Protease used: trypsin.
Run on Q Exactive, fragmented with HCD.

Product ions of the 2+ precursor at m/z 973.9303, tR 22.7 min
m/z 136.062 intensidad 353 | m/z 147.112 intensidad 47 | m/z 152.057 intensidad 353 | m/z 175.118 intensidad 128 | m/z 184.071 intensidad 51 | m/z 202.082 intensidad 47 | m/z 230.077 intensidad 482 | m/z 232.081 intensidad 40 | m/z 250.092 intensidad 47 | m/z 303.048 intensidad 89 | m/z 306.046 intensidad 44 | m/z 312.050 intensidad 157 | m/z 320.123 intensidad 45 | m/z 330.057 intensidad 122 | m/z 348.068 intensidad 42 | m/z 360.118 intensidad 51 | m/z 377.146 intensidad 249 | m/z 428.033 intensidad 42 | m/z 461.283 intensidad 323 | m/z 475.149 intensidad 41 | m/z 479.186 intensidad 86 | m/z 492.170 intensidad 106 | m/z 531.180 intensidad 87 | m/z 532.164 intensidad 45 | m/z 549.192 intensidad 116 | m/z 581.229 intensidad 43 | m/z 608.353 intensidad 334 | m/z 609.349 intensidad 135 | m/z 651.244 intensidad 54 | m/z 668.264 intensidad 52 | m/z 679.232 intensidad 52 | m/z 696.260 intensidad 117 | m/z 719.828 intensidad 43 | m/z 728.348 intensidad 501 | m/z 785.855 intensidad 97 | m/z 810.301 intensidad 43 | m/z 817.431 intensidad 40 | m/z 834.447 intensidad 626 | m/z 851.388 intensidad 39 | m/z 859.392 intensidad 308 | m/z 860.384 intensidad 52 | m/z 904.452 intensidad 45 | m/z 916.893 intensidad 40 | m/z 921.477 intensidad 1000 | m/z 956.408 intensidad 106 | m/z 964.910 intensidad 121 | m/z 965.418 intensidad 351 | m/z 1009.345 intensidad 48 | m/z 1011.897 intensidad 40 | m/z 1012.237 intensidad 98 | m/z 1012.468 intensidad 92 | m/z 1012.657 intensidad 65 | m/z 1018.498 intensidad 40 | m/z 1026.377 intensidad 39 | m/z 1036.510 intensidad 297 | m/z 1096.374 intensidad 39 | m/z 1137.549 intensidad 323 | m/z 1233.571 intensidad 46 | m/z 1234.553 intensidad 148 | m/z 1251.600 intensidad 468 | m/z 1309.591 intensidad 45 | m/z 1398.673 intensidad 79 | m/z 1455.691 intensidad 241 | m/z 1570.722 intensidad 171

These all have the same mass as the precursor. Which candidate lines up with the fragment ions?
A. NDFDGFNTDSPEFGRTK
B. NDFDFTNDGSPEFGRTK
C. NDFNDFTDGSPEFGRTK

Option: A; peptide: NDFDGFNTDSPEFGRTK.

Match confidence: firm
Labelled peaks:
147.112 → y1+
202.082 → a2+
230.077 → b2+
320.123 → internal-FDG
360.118 → b3-NH3+
377.146 → b3+
461.283 → y4+
475.149 → b4-NH3+
492.170 → b4+
531.180 → b5-H2O+
532.164 → b5-NH3+
549.192 → b5+
608.353 → y5+
668.264 → a6+
679.232 → b6-NH3+
696.260 → b6+
719.828 → y13-NH3++
728.348 → y13++
785.855 → y14++
810.301 → b7+
817.431 → y7-NH3+
834.447 → y7+
859.392 → y15++
904.452 → y8-NH3+
916.893 → y16++
921.477 → y8+
964.910 → prec-H2O++
965.418 → prec-NH3++
1009.345 → b9-NH3+
1018.498 → y9-H2O+
1026.377 → b9+
1036.510 → y9+
1096.374 → b10-NH3+
1137.549 → y10+
1233.571 → y11-H2O+
1234.553 → y11-NH3+
1251.600 → y11+
1398.673 → y12+
1455.691 → y13+
1570.722 → y14+